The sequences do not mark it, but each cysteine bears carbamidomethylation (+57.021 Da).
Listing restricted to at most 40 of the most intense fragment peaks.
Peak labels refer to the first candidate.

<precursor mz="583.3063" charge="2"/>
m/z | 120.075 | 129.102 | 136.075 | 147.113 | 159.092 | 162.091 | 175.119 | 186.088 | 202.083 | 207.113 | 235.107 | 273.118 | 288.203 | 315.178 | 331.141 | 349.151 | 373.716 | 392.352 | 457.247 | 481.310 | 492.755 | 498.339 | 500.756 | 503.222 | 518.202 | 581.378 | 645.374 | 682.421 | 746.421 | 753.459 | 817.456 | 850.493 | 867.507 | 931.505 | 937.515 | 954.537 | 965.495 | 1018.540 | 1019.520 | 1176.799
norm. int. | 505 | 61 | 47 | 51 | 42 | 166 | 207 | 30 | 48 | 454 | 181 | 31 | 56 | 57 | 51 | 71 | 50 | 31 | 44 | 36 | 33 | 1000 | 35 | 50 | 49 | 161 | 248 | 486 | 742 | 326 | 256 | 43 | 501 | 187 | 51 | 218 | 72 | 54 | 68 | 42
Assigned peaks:
ion	m/z
y1 +R	175.12
y2 +I	288.20
y4 +PI	498.34
y5 +M(ox)	645.37
y6 +T	746.42
y6 2+	373.72
y7 +A	817.46
y8 +N	931.51
y9 +S	1018.54
b2 +FS	235.11
b3 +N	349.15
y4-NH3	481.31
y5-CH4SO	581.38
y6-CH4SO	682.42
y7-CH4SO	753.46
y8-CH4SO	867.51
y8-H2O 2+	457.25
y9-CH4SO	954.54
b3-H2O	331.14
b5-H2O	503.22
a2	207.11
internal NA	186.09
internal SN	202.08
internal SNA	273.12
Top candidate: FSNATM(ox)PIIR 99%
Chemical formula: C51H84N14O15S | Monoisotopic mass: 1164.5961 Da | Backbone bonds with an ion: 8 of 9 | Source protein: 3-oxo-5-alpha-steroid 4-dehydrogenase, putative (PF3D7_1135900, Q8II05) | Position in protein: 142-151 | Order taken from the database: P7-I8

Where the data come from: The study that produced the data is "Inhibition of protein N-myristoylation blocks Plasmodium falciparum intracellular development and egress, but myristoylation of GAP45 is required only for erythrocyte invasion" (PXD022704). This one is from Plasmodium falciparum 3D7. Saponin-lysed parasites; YnMyr-labelled proteins clicked to AzTB biotin, neutravidin-enriched, reduced, alkylated, on-bead trypsin digested, StageTip desalted; nanoLC C18 50 cm, Q Exactive DDA HCD, label-free quantification. Sample details: strain: 3D7; material: schizont-stage parasites (saponin-lysed infected erythrocytes); treatment: vehicle (DMSO); time: 11 hours labelling, 34 to 45 hours post-invasion; medium: RPMI 1640 with Albumax II; extract: YnMyr-labelled proteins, neutravidin enriched. Proteins were subjected to digestion with trypsin. Instrument: Q Exactive.